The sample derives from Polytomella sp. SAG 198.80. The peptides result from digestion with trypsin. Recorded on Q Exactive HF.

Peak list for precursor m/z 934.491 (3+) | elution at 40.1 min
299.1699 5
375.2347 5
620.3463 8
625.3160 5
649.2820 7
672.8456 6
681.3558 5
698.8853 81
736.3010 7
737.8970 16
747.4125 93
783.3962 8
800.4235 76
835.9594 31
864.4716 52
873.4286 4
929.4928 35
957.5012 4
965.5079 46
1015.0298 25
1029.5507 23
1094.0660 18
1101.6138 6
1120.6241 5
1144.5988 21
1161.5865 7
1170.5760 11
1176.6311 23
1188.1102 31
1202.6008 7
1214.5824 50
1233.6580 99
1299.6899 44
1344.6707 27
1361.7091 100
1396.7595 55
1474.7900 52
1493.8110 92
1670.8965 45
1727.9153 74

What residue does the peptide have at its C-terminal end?
Residue: arginine (R).

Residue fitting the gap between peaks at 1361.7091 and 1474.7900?
Here the gap is 113.0809, a match for leucine or isoleucine (L/I) with its residue mass of 113.0841.

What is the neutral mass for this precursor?
Evaluating 3 × (m/z − 1.00728) gives 2800.451 Da.

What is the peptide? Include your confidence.
1. AVQQSTGTVAMGPVIQGFTKPVNDLSR (very strong, 99%)

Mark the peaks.
299.1699: b3, 375.2347: y3, 672.8456: y12-17(2+), 681.3558: y12(2+), 737.8970: y13(2+), 783.3962: y7-17, 800.4235: y7, 835.9594: y15(2+), 864.4716: y16(2+), 965.5079: y18(2+), 1015.0298: y19(2+), 1029.5507: y9, 1094.0660: y21(2+), 1144.5988: y22(2+), 1176.6311: y10, 1188.1102: y23(2+), 1233.6580: y11, 1344.6707: y12-17, 1361.7091: y12, 1474.7900: y13, 1670.8965: y15, 1727.9153: y16

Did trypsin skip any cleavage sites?
None.

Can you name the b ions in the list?
b3.